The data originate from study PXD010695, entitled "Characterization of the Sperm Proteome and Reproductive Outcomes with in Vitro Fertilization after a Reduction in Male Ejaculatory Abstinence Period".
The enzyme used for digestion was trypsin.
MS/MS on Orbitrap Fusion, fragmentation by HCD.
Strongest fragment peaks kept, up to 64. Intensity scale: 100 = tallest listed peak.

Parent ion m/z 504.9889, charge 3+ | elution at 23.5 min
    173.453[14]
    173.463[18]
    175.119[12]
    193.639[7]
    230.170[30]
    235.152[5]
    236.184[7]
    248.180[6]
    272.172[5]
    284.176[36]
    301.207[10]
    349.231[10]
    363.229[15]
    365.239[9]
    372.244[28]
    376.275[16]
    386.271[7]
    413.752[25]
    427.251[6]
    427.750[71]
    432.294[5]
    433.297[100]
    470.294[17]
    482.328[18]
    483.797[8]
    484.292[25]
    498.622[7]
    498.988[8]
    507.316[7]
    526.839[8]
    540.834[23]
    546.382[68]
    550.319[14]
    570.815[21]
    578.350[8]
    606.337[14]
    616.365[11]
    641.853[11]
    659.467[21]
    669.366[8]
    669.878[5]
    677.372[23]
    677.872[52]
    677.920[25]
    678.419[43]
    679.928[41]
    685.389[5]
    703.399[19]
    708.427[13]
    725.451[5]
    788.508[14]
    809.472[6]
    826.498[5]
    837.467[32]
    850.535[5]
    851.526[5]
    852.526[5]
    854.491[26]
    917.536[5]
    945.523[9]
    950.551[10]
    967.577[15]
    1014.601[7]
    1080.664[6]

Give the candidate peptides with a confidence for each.
[+229.1629]-RIPEEILGK[+229.1629] 0.99

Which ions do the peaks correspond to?
mz,ion
376.275,y1
433.297,y2
546.382,y3
659.467,y4
788.508,y5
1014.601,y7
386.271,b1
193.639,b1++
725.451,b4
363.229,b4++
854.491,b5
427.750,b5++
967.577,b6
484.292,b6++
1080.664,b7
540.834,b7++
482.328,b2-NH3
708.427,b4-NH3
837.467,b5-NH3
950.551,b6-NH3
826.498,a5
498.988,p-H2O+++
230.170,whole tag

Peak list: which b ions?
b1, b4, b5, b6 and b7.